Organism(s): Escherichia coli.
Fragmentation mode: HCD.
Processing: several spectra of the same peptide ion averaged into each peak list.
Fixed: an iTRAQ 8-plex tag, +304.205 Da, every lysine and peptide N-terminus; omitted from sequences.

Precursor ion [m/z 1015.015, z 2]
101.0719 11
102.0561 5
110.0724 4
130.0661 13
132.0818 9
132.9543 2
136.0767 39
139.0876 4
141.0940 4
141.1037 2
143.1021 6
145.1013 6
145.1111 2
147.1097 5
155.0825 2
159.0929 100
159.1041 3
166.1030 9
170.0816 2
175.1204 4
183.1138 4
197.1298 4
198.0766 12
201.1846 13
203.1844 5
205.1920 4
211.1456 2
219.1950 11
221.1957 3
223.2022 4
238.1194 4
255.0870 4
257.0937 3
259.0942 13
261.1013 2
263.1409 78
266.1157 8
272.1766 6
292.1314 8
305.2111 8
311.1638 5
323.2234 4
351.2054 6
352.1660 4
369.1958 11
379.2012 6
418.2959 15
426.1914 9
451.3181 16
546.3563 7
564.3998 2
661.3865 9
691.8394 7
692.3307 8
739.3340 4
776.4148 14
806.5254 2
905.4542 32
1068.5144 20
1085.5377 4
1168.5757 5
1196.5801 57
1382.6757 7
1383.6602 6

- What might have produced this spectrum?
  1. LQDDEYQWLSALPF - 0.99

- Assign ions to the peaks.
  101.07  Q immonium
102.06  E immonium
136.08  Y immonium
159.09  W immonium
211.15  LP internal
263.14  y_2
292.13  YQ internal
305.21  intact tag
418.30  b_1
546.36  b_2
661.39  b_3
776.41  b_4
905.45  b_5
1068.51  b_6
1168.58  a_7
1196.58  b_7
1382.68  b_8
1383.66  b_8 13C

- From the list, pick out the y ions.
  y2.

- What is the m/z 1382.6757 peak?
  Ion b_8 is the peak at m/z 1382.6757: the first 8 residues (LQDDEYQW), charge 1+.

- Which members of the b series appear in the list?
  b1, b2, b3, b4, b5, b6, b7 and b8.

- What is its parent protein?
  Nicotinate phosphoribosyltransferase (pncB, P18133), residues 66 to 79.